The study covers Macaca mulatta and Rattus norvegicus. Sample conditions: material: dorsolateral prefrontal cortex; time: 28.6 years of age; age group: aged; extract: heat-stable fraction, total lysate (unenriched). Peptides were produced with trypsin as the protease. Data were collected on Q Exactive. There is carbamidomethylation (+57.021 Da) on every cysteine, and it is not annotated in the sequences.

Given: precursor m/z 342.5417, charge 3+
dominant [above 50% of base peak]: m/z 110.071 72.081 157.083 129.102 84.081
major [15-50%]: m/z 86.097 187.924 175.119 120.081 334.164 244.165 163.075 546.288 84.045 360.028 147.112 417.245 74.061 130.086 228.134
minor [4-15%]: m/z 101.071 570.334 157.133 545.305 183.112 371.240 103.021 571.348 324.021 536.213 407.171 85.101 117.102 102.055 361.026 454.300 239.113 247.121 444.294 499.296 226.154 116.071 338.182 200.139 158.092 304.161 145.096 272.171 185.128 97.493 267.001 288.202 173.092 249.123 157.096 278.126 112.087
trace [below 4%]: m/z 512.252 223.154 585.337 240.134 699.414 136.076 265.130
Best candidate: VQVQAQKPK (prob. 98%)
Mods: none
Calculated mass: 1024.6029 Da
Share of listed intensity explained: 33%
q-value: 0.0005
Source protein: SRA stem-loop-interacting RNA-binding protein, mitochondrial (SLIRP, G7MYX2)
Order not fixed by the main ion series: V1-Q2, Q4-K7
Identified fragments: 147.112: y1 | 74.061: y1++ | 244.165: y2 | 699.414: y6 | 228.134: b2 | 129.102: y1-H2O | 130.086: y1-NH3 | 226.154: y2-H2O | 200.139: a2 | 72.081: Imm-V | 84.045: Imm-Q-NH3 | 84.081: Imm-K-NH3 | 101.071: Imm-Q